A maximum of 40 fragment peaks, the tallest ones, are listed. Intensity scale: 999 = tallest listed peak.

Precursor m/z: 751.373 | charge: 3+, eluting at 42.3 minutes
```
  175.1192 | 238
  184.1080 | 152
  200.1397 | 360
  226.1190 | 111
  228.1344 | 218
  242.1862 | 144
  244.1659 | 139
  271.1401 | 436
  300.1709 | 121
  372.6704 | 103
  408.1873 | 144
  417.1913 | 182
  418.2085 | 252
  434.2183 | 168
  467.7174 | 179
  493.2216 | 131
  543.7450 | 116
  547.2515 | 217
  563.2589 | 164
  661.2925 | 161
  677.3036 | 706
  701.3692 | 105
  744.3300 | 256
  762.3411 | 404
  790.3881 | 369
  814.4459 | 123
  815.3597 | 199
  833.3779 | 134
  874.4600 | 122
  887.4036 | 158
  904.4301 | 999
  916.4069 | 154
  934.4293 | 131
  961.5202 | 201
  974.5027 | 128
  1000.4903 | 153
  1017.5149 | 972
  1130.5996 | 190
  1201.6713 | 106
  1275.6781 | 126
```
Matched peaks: 175.1192 = y1+ | 200.1397 = int LN-CO | 228.1344 = int LN | 271.1401 = b2+ | 417.1913 = y3-NH3+ | 418.2085 = b3+ | 434.2183 = y3+ | 547.2515 = b4+ | 563.2589 = y4+ | 661.2925 = b5+ | 677.3036 = y5+ | 744.3300 = b6-H2O+ | 762.3411 = b6+ | 790.3881 = y6+ | 833.3779 = b7+ | 887.4036 = y7-NH3+ | 904.4301 = y7+ | 934.4293 = b8+ | 1000.4903 = y8-NH3+ | 1017.5149 = y8+ | 1130.5996 = y9+
Best candidate: [Carbamidomethyl]-VNFENTATSTILNINEC[Carbamidomethyl]VR
Match confidence: 0.75
Alternatives: other (0.25)

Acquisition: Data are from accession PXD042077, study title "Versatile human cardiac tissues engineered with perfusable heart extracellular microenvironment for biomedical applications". The biological material was derived from Sus scrofa domesticus. Recorded for this sample: material: decellularized heart extracellular matrix hydrogel. Proteolysis was carried out with trypsin. Peptides were fragmented with HCD and the spectra were recorded on Q Exactive HF.